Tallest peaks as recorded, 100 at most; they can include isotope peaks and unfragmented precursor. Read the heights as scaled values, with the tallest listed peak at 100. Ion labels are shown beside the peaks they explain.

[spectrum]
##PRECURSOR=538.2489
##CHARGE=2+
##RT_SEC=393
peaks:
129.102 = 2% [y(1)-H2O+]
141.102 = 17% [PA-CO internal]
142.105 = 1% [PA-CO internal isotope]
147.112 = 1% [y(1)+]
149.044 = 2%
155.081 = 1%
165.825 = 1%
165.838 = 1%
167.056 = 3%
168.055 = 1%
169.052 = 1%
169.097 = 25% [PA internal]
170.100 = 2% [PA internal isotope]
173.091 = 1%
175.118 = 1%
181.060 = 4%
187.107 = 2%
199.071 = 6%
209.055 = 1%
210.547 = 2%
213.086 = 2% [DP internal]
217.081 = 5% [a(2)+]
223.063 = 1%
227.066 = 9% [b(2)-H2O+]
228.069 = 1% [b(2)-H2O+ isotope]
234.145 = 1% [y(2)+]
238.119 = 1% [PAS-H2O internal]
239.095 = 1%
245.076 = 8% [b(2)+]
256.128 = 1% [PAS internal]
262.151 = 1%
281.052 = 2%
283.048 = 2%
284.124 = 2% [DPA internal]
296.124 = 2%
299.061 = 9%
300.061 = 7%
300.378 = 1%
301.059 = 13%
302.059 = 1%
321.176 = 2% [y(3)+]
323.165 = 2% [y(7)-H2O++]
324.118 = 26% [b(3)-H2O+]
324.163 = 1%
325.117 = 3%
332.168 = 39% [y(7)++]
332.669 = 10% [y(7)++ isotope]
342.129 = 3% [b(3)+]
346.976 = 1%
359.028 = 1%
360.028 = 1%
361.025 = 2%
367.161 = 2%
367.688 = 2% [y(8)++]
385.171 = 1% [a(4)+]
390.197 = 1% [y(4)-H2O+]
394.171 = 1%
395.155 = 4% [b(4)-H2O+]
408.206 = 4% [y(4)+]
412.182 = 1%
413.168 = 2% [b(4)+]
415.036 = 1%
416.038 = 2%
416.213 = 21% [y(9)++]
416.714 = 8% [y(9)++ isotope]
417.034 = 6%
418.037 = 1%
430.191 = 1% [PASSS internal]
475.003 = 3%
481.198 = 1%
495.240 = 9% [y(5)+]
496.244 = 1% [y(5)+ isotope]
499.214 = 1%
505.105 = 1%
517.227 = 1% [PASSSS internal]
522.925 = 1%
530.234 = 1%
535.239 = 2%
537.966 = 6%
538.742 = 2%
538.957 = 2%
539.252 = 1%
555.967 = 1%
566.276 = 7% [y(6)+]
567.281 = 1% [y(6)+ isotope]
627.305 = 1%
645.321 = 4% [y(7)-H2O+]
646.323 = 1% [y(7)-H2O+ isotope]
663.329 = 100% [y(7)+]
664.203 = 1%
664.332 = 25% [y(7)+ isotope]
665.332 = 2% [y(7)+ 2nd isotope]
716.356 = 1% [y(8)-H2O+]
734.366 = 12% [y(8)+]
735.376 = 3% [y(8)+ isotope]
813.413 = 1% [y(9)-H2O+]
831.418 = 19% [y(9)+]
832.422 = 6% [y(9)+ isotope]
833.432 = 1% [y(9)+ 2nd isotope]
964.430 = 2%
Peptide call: EDPAPASSSSK [99%]
Modified residues: none | Calculated monoisotopic mass: 1074.4829 Da | Bond coverage: 9 of 10 | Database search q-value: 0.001 | Precursor neutral mass: 1074.483 Da | Specificity: one end was not made by the enzyme | Stretches of unproven order: E1-D2

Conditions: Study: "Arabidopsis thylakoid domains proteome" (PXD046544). Origin (species): Arabidopsis thaliana. The study maps the protein composition of thylakoid membrane domains (grana, grana margins or connecting domain, curvature, stroma lamellae) in Arabidopsis. Thylakoids were fractionated by digitonin solubilisation and differential centrifugation, and fractions were analysed by shotgun proteomics. The two runs here are a grana and a stroma lamellae fraction. Recorded for this sample: strain: Col-0; genotype: wild type; material: thylakoid grana fraction. Proteolysis was carried out with trypsin. Instrument = Q Exactive; fragmentation = HCD.